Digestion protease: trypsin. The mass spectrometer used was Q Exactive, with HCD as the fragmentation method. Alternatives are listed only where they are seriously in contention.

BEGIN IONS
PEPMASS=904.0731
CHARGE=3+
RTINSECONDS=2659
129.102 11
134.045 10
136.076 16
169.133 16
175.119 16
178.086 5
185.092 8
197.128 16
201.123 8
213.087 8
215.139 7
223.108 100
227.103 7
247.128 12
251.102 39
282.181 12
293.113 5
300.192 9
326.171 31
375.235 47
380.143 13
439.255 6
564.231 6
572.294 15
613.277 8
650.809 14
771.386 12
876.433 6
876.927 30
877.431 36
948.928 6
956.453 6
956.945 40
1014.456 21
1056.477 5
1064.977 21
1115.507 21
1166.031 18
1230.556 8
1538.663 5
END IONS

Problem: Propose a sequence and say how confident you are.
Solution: SYETTTDC[+57.0215]PNLQPYFSRC[+57.0215]N[+0.9840]SIR (98%)

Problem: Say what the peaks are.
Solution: a2 (223.108), y3 (375.235), y15^2 (956.945), b2 (251.102), y14^2 13C (877.431), y14^2 (876.927), y18^2 (1115.507), y17^2 (1064.977), y16^2 (1014.456), y19^2 (1166.031), immonium Y (136.076), y1 (175.119), y10^2 (650.809), b3 (380.143), y12^2 (771.386), internal SI (201.123), y20^2 (1230.556), b5-H2O (564.231), internal YE (293.113), y17-NH3^2 (1056.477)

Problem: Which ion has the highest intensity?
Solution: The peak at m/z 223.108 is assigned to a2, which represents the first 2 residues (SY), charge 1+, minus CO.

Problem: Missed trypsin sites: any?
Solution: 1 left uncut: after R17.

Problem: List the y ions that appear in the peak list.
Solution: y1, y3, y10, y12, y14, y15, y16, y17, y18, y19 and y20.